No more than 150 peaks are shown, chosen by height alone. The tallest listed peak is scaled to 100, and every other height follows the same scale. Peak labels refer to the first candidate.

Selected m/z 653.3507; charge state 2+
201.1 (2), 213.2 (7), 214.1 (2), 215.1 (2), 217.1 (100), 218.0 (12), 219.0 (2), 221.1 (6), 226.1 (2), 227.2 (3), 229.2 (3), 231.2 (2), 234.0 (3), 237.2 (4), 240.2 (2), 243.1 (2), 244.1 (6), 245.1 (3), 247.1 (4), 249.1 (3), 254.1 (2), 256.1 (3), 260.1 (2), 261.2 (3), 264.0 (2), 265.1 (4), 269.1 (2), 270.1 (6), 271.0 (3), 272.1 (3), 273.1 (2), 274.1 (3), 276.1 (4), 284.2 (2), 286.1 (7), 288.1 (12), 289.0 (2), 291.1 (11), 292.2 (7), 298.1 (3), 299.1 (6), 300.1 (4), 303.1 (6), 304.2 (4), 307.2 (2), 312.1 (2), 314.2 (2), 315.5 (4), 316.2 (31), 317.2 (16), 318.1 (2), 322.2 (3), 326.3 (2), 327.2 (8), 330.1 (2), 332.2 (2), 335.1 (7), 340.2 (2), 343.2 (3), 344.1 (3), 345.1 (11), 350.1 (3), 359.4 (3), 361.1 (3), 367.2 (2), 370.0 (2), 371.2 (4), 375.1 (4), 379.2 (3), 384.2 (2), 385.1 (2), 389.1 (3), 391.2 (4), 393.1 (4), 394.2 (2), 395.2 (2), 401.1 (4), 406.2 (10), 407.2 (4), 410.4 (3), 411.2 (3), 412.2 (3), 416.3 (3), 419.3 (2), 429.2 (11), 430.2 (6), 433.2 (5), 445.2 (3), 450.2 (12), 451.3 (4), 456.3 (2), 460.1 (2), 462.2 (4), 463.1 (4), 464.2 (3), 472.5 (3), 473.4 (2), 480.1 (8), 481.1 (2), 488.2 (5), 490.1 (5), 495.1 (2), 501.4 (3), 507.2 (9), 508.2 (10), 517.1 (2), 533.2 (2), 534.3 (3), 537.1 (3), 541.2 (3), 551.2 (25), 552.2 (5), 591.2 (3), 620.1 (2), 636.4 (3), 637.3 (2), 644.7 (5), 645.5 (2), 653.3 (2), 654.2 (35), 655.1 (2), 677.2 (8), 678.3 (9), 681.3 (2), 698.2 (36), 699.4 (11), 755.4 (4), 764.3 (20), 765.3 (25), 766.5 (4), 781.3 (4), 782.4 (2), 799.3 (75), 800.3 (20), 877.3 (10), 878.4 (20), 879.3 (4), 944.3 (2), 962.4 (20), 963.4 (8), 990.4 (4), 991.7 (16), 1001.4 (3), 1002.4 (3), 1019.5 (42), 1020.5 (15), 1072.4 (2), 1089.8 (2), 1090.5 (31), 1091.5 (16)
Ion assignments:
217.1,b2
799.3,b8
316.2,b3
800.3,b8 M+1
764.3,y8
288.1,a3
429.2,b4
291.1,y3
406.2,y4
877.3,y9
507.2,y5
407.2,y4 M+1
298.1,b3-H2O
274.1,y3-NH3
234.0,y2
Top candidate: SEVLISGITDGSK, confident
Mods: none; Chemical formula: C55H96N14O22; Monoisotopic mass: 1304.6824 Da; Precursor mass error: +3.4 ppm; Share of listed intensity explained: 30%; Backbone bonds with an ion: 8 of 12; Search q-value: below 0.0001; From protein: SPbeta prophage-derived uncharacterized protein YopA (yopA, O31937); Protein's organism: Bacillus subtilis; Residues the ladder does not order: S1-E2, S6-I8, S12-K13

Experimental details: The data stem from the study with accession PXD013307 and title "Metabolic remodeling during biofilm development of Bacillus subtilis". Taxon: Bacillus subtilis subsp. subtilis NCIB 3610 = ATCC 6051 = DSM 10. Recorded for this sample: strain: NCIB 3610; material: pellicle biofilm cells; time: 28 h. Digestion was done with trypsin. Method used for fragmentation: HCD. Fragments were measured at unit resolution, so match them within 0.5 m/z.